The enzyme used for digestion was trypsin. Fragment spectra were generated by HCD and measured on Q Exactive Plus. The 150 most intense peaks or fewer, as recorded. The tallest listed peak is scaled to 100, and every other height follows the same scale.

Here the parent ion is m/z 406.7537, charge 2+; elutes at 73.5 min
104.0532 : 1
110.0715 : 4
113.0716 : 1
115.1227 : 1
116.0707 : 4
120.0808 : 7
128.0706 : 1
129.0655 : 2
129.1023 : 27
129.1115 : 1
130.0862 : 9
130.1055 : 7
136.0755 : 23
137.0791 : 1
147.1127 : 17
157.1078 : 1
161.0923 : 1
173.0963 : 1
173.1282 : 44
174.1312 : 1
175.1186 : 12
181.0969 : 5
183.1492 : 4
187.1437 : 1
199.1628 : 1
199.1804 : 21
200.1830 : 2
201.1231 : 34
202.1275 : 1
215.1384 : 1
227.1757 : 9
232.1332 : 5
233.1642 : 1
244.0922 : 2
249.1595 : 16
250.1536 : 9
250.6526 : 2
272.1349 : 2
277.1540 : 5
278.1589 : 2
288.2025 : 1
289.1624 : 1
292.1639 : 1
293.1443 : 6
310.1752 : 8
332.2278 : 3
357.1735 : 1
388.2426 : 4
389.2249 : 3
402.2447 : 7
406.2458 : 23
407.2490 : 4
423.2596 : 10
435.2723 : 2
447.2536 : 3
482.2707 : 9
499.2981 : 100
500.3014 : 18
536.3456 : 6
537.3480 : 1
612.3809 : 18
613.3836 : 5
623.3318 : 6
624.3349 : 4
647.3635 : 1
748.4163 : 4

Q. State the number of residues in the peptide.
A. Its length is 7 residues.

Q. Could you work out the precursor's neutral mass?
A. (m/z − 1.00728) × 2 = 811.493 Da.

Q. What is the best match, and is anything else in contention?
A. SLIPLNR [near certain, 98%]

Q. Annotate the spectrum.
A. 129.1115 Imm-R; 157.1078 y1-H2O; 173.1282 a2; 174.1312 a2 iso1; 175.1186 y1; 199.1804 int(LI-CO); 200.1830 int(LI-CO) iso1; 201.1231 b2; 202.1275 b2 iso1; 227.1757 int(LI); 250.1536 y4^2; 250.6526 y4^2 iso1; 272.1349 y2-NH3; 289.1624 y2; 402.2447 y3; 482.2707 y4-NH3; 499.2981 y4; 500.3014 y4 iso1; 612.3809 y5; 613.3836 y5 iso1

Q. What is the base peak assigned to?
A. m/z 499.2981, ion y4, the last 4 residues (PLNR), charge 1+.

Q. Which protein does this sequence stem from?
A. Quinolinate synthase (nadA, Q9KR14), residues 331 to 337.